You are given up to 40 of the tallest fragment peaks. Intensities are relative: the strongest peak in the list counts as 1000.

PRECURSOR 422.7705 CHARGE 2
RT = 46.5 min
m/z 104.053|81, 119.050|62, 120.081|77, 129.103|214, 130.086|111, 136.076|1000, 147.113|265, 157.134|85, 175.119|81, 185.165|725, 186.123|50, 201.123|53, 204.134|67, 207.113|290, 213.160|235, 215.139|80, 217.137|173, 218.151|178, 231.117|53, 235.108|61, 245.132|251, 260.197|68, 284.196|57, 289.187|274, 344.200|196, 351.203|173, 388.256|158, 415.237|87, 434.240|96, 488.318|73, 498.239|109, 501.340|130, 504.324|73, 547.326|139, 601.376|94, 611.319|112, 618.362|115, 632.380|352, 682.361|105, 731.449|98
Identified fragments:
104.053: imm(M)
129.103: y(1)-H2O+
130.086: y(1)-NH3+
147.113: y(1)+
185.165: a(2)+
201.123: y(2)-NH3+
213.160: b(2)+
217.137: internal ML-CO
218.151: y(2)+
231.117: internal VM
245.132: internal ML
284.196: internal LVA
289.187: y(3)+
344.200: b(3)+
388.256: y(4)+
415.237: internal MLVA
501.340: y(5)+
632.380: y(6)+
731.449: y(7)+
Call: LVMLVAAK (99%)
Modifications: none; Elemental formula: C39H73N9O9S; Error: +1.5 ppm; Bond coverage: 7 of 7; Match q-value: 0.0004

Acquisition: Source species: Drosophila melanogaster. The peptides come from proteins digested with trypsin. Instrument: Q Exactive, HCD.